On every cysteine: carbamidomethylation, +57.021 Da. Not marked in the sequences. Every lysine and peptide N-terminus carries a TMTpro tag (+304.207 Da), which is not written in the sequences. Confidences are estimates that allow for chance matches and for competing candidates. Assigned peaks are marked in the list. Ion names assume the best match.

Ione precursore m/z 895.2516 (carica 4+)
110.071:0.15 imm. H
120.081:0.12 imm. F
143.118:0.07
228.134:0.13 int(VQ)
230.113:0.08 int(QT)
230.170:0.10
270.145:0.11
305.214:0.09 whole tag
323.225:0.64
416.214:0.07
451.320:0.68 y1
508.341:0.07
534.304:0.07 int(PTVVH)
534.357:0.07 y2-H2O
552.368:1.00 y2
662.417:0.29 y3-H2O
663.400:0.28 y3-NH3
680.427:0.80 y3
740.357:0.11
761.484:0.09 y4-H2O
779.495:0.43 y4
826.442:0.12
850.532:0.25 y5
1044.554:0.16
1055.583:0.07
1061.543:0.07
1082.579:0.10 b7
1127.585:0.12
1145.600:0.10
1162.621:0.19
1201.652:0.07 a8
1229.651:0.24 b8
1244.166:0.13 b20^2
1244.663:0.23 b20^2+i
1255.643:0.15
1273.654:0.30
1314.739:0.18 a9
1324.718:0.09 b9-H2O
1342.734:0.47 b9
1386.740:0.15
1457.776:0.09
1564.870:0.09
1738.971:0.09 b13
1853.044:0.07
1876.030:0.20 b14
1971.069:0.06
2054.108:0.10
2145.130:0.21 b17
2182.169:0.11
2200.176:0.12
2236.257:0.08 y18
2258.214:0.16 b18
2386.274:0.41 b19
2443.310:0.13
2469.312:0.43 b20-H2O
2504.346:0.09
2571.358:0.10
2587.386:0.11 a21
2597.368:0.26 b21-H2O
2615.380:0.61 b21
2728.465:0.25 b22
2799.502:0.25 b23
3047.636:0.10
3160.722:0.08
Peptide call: TSVQFQSFLPTVVHPGDLQTQLAVQTK 0.99
PTMs: only the fixed ones; Molecular formula: C150[13C]14H263N37[15N]4O47; Calculated monoisotopic mass: 3576.9801 Da; Error: -0.8 ppm; Matched intensity: 71%; Bond coverage: 15 of 26; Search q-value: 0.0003; Source protein: AP-2 complex subunit alpha (Ap2a1, D3ZUY8); Position in protein: 784-810; Observed mass: 3576.977 Da

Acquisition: Origin (species): Rattus norvegicus. Sample details: material: hippocampus; time: young adult (8 weeks old at start); tmt mix: ethanol gavage and water gavage rats; fraction: 15. The protein sample was treated with trypsin for digestion. Analysis was carried out on Q Exactive HF.